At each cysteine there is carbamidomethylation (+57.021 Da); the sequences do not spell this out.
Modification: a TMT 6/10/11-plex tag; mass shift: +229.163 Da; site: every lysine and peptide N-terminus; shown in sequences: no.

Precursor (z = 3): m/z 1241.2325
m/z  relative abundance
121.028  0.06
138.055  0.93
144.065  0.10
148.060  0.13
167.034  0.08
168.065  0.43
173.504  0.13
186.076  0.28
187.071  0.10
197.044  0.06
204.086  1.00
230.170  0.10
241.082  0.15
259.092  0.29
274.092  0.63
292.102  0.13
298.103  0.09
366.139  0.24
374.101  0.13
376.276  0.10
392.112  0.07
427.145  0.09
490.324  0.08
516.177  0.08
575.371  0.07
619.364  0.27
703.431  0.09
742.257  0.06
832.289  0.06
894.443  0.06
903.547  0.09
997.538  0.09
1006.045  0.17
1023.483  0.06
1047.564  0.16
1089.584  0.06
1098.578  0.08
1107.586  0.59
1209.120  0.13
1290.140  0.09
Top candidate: FLEPYN[+1710.5977]DSIQAQK
Estimated confidence: probable
PTMs: an N-glycan of composition HexNAc3Hex5NeuAc1 on N6
Molecular formula: C151[13C]8H251N23[15N]2O75
Calculated monoisotopic mass: 3720.6804 Da
Mass error: -1.3 ppm
Share of listed intensity explained: 71%
Bond coverage: 6 of 12
Protein: Sodium/potassium-transporting ATPase subunit beta-2 (ATP1B2, P14415)
Taxon: Homo sapiens
Fragment matches: 138.055 = HexNAc fragment; 144.065 = HexNAc fragment; 168.065 = HexNAc-2H2O; 186.076 = HexNAc-H2O; 204.086 = HexNAc; 230.170 = cleaved tag; 274.092 = NeuAc-H2O; 292.102 = NeuAc; 366.139 = HexHexNAc; 376.276 = y1; 490.324 = b2; 575.371 = y3; 619.364 = b3; 703.431 = y4; 903.547 = y6; 1006.045 = Y0++; 1107.586 = Y1++; 1209.120 = Y2++

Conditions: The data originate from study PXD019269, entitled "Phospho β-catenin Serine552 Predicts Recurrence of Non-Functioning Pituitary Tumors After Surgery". The sample under study is from Homo sapiens. Phosphoproteomic comparison of non-functioning pituitary neuroendocrine tumours grouped as non-invasive/non-recurrent, invasive and recurrent, aiming to find phosphorylation markers of recurrence after surgery. Tumour lysates were pooled per subgroup, TMT 4-plex labelled, combined, fractionated into 12 fractions and each fraction run in duplicate. The sample: material: pituitary tumour tissue; clinical group: non-functioning pituitary tumour; extract: TiO2 phosphopeptide enrichment; tmt channels: non-invasive/non-recurrent (126), invasive (127, 129), recurrent (130); fraction: bRPLC fraction 8. Digestion: trypsin. Instrument: LTQ Orbitrap, HCD.